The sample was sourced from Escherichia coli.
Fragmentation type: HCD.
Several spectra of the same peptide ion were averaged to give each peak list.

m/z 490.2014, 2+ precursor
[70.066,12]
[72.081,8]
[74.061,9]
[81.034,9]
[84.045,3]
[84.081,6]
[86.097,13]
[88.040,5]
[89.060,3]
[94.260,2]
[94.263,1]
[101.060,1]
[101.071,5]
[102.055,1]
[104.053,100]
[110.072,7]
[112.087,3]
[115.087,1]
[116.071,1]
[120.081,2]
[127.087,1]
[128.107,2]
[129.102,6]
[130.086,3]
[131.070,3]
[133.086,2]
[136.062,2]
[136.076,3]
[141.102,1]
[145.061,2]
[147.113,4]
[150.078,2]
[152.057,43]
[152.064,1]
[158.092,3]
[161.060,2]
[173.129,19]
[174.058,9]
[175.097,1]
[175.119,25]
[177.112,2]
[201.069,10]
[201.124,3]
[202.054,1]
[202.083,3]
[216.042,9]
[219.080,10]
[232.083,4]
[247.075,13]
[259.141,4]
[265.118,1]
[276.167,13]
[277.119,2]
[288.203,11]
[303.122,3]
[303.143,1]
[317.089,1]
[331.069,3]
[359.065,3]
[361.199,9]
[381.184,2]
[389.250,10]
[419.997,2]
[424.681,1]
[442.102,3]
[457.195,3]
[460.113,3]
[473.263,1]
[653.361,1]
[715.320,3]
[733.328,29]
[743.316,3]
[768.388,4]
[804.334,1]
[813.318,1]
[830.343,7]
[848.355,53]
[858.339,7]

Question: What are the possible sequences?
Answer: MDY(+79.97)TLTR
Estimated confidence: near certain, 99%

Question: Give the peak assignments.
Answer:
175.119 y1
276.167 y2
389.250 y3
733.328 y5
848.355 y6
424.681 y6 2+
247.075 b2
158.092 y1-NH3
259.141 y2-NH3
715.320 y5-H2O
830.343 y6-H2O
219.080 a2
331.069 int. DY(+79.97)-CO
359.065 int. DY(+79.97)
442.102 int. DY(+79.97)T-H2O
460.113 int. DY(+79.97)T
74.061 imm T
86.097 imm L/I
88.040 imm D
104.053 imm M
112.087 imm R-NH3
136.076 imm Y
216.042 imm Y(ph)